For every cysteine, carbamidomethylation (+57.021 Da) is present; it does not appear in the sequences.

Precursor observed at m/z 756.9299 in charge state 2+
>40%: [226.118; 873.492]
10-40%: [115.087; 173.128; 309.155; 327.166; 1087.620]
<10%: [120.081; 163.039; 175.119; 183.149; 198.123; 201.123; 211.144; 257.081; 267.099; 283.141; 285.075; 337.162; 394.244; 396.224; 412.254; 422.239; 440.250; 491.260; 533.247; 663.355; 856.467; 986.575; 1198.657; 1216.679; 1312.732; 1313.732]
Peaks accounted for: 175.119 y1 +R; 663.355 y5; 873.492 y7 +PL; 986.575 y8 +I; 1087.620 y9 +T; 1312.732 y11 +PQ; 201.123 b2 +SL; 533.247 y4-NH3; 856.467 y7-NH3; 1198.657 y10-NH3; 173.128 a2; 183.149 int(LP-CO); 198.123 int(PQ-CO); 211.144 int(LP); 226.118 int(PQ); 309.155 int(PQT-H2O); 327.166 int(PQT); 440.250 int(LPQT); 120.081 immonium F; 1313.732 y11 iso1
Shortlist:
  SLPQTIPLLNFNR (confidence 0.99)
Mods: none
Calculated monoisotopic mass: 1511.8460 Da
Explained intensity: 81%
Bond coverage: 6 of 12
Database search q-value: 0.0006

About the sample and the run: The sample analysed here came from Rattus norvegicus. Cleaved with trypsin.